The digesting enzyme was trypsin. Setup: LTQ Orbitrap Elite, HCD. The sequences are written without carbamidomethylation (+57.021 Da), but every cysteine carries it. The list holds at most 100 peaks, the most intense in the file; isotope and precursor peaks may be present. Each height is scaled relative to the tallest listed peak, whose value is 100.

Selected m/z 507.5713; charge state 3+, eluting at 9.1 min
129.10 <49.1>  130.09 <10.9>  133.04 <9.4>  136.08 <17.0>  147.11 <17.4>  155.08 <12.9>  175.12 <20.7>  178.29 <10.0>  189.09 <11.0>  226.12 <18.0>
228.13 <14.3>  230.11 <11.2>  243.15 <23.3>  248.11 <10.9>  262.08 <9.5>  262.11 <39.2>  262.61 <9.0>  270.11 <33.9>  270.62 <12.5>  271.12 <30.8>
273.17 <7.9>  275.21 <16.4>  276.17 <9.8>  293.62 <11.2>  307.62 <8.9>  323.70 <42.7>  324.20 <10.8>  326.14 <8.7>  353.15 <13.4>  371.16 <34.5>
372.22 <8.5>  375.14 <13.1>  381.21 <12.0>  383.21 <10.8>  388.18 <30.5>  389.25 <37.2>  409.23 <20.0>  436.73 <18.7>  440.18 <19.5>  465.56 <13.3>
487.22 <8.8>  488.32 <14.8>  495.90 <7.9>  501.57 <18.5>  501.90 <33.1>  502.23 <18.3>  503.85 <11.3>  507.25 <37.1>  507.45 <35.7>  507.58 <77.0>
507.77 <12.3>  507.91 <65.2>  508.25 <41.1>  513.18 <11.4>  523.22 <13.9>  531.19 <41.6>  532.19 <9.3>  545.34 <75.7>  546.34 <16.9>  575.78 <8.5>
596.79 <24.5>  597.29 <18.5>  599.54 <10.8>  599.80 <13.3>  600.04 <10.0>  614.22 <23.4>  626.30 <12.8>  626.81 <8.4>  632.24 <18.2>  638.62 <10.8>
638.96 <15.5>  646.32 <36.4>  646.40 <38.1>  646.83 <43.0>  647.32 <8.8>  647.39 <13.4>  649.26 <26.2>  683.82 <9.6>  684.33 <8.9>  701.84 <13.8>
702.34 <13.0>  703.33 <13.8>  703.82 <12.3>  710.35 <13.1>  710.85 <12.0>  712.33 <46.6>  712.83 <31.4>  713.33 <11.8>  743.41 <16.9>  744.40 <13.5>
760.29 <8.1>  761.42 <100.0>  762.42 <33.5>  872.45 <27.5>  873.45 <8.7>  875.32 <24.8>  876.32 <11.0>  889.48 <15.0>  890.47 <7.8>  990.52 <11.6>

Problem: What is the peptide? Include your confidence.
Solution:
* PGDTCTQDTGVNKK, 0.99

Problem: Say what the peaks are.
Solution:
* 147.11 = y1+
* 275.21 = y2+
* 389.25 = y3+
* 488.32 = y4+
* 545.34 = y5+
* 273.17 = y5++
* 646.40 = y6+
* 323.70 = y6++
* 761.42 = y7+
* 381.21 = y7++
* 889.48 = y8+
* 990.52 = y9+
* 575.78 = y10++
* 626.30 = y11++
* 683.82 = y12++
* 712.33 = y13++
* 155.08 = b2+
* 270.11 = b3+
* 371.16 = b4+
* 531.19 = b5+
* 632.24 = b6+
* 760.29 = b7+
* 875.32 = b8+
* 129.10 = y1-H2O+
* 130.09 = y1-NH3+
* 372.22 = y3-NH3+
* 743.41 = y7-H2O+
* 744.40 = y7-NH3+
* 872.45 = y8-NH3+
* 436.73 = y8-NH3++
* 703.33 = y13-H2O++
* 353.15 = b4-H2O+
* 513.18 = b5-H2O+
* 614.22 = b6-H2O+
* 501.57 = prec-H2O+++
* 501.90 = prec-NH3+++
* 230.11 = internal TQ
* 243.15 = internal NK
* 262.08 = internal TC
* 133.04 = Imm-C(cam)
* 324.20 = y6++ isotope
* 502.23 = prec-NH3+++ isotope
* 532.19 = b5+ isotope
* 546.34 = y5+ isotope
* 626.81 = y11++ isotope
* 647.39 = y6+ isotope
* 684.33 = y12++ isotope
* 712.83 = y13++ isotope
* 713.33 = y13++ 2nd isotope
* 762.42 = y7+ isotope
* 873.45 = y8-NH3+ isotope
* 876.32 = b8+ isotope
* 890.47 = y8+ isotope

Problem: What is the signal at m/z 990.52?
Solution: m/z 990.52 is y9+: the last 9 residues (TQDTGVNKK), charge 1+.

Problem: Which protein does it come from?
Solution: Synaptonemal complex protein 2 (Sycp2, Q9CUU3), residues 625 to 638.

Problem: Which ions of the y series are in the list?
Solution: y1, y2, y3, y4, y5, y6, y7, y8, y9, y10, y11, y12 and y13.